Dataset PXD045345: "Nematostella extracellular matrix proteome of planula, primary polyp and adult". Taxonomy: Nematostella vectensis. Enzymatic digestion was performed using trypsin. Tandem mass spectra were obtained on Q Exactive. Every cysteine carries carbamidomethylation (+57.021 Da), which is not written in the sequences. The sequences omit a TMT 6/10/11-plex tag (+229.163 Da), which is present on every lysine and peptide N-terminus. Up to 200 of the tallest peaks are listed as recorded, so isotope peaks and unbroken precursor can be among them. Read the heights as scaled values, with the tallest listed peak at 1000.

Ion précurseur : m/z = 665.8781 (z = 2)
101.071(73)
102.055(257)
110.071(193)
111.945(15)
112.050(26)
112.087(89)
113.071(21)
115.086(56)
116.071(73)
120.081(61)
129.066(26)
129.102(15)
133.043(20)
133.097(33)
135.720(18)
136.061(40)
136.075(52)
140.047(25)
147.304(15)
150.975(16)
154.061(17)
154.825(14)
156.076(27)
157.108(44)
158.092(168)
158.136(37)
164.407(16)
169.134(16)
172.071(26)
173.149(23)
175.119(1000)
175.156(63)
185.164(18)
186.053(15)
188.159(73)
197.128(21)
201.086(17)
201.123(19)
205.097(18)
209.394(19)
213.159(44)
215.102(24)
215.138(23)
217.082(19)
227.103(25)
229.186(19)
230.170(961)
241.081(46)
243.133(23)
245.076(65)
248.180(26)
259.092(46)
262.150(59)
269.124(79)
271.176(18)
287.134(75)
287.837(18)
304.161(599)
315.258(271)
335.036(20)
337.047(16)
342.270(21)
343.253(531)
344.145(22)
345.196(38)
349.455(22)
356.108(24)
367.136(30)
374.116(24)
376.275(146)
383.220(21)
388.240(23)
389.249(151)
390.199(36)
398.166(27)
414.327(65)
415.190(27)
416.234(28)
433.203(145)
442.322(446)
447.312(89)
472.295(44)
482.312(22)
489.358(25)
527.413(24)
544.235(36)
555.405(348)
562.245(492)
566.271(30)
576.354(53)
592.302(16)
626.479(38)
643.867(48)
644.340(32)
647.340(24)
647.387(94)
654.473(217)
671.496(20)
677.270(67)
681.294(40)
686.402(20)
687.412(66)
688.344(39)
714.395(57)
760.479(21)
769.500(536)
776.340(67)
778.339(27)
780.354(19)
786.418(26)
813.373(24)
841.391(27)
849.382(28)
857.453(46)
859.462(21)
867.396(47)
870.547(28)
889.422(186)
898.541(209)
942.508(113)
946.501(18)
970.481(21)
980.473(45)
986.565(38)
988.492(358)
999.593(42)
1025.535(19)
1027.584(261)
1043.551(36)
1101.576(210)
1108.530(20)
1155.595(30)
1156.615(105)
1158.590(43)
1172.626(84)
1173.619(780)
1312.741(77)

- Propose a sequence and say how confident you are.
    LVLVDEEER, 99%

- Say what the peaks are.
  y1 at 175.119, y2 at 304.161, y3 at 433.203, y4 at 562.245, y5 at 677.270, y6 at 776.340, y7 at 889.422, y8 at 988.492, b1 at 343.253, b2 at 442.322, b3 at 555.405, b4 at 654.473, b5 at 769.500, b6 at 898.541, b7 at 1027.584, y1-H2O at 157.108, y1-NH3 at 158.092, y2-NH3 at 287.134, y3-H2O at 415.190, y4-H2O at 544.235, y8-H2O at 970.481, a1 at 315.258, a2 at 414.327, a3 at 527.413, a4 at 626.479, a6 at 870.547, a7 at 999.593, int. VL-CO at 185.164, int. VL at 213.159, int. VD at 215.102, int. DE-CO at 217.082, int. EE-H2O at 241.081, int. DE at 245.076, int. EE at 259.092, int. VDE at 344.145, int. DEE-H2O at 356.108, int. DEE at 374.116, imm(E) at 102.055, imm(R-NH3) at 112.087, whole tag at 230.170

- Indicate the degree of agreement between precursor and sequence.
  That is an error of +5.5 ppm, since the calculated m/z is 665.8744.

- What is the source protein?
  Uncharacterized protein (NEMVEDRAFT_v1g229200, A7S1T2), residues 261 to 269.

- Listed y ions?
  y1, y2, y3, y4, y5, y6, y7 and y8.

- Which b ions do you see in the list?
  b1, b2, b3, b4, b5, b6 and b7.